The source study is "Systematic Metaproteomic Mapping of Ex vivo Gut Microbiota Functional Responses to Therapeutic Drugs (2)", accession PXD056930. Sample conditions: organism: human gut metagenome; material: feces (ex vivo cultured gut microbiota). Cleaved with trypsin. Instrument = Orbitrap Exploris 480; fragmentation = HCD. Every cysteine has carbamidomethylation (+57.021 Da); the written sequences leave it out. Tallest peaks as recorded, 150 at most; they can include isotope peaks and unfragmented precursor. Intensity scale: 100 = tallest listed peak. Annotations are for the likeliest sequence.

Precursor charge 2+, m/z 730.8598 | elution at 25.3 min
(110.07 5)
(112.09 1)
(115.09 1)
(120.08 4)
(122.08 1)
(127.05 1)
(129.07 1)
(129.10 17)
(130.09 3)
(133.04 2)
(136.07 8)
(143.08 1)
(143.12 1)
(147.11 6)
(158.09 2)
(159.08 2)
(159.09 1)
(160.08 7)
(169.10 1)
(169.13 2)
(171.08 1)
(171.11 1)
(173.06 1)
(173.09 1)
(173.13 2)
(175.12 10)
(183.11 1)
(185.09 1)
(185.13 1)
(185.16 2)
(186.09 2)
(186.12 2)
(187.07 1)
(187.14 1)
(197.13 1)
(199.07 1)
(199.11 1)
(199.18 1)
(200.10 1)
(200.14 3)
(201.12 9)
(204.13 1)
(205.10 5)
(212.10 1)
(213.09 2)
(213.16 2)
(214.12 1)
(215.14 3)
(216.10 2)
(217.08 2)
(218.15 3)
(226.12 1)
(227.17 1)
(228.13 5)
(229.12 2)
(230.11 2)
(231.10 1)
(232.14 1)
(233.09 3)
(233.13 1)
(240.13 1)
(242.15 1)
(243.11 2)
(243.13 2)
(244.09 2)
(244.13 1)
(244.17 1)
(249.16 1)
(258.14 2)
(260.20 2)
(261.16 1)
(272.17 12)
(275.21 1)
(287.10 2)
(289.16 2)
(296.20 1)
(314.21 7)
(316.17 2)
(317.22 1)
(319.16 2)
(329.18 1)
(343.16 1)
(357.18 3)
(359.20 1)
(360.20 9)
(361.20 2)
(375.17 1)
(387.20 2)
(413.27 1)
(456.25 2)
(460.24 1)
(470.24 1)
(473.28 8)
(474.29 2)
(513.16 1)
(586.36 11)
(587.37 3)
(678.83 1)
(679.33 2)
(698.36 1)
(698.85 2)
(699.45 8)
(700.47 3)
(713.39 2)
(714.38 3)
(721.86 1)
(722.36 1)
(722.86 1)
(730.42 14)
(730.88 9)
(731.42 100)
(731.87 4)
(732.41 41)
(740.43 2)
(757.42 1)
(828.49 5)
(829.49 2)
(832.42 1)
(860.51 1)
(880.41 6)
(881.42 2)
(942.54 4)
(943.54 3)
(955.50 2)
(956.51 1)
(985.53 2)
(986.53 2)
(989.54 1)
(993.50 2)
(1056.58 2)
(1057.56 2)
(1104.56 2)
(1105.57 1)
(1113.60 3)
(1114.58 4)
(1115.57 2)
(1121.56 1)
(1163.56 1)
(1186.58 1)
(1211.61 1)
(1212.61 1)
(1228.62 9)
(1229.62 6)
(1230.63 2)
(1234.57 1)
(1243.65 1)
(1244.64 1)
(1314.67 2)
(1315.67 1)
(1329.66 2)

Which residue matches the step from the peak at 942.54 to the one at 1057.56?
The two peaks differ by 115.02; this matches aspartate (D), residue mass 115.03.

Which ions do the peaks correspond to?
175.12 -> y1, 289.16 -> y2, 360.20 -> y3, 473.28 -> y4, 586.36 -> y5, 699.45 -> y6, 828.49 -> y7, 942.54 -> y8, 1057.56 -> y9, 1114.58 -> y10, 1228.62 -> y11, 1329.66 -> y12, 233.09 -> b2, 158.09 -> y1-NH3, 456.25 -> y4-NH3, 1211.61 -> y11-NH3, 205.10 -> a2, 721.86 -> precursor-H2O²⁺, 287.10 -> int NGD, 357.18 -> int NEI, 112.09 -> immonium R-NH3, 361.20 -> y3 iso1, 587.37 -> y5 iso1, 722.36 -> precursor-H2O²⁺ iso1, 722.86 -> precursor-H2O²⁺ iso2, 829.49 -> y7 iso1, 943.54 -> y8 iso1, 1212.61 -> y11-NH3 iso1, 1229.62 -> y11 iso1, 1230.63 -> y11 iso2

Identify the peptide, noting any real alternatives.
1. MTNGDNEIIIANR (prob. 99%)

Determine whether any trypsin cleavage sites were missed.
No site was missed.

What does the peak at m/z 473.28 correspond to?
The ion at m/z 473.28 is y4, corresponding to the last 4 residues (IANR), charge 1+.

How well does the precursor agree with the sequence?
The m/z should be 730.8617 in theory, so the error is -2.7 ppm.

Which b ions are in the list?
b2.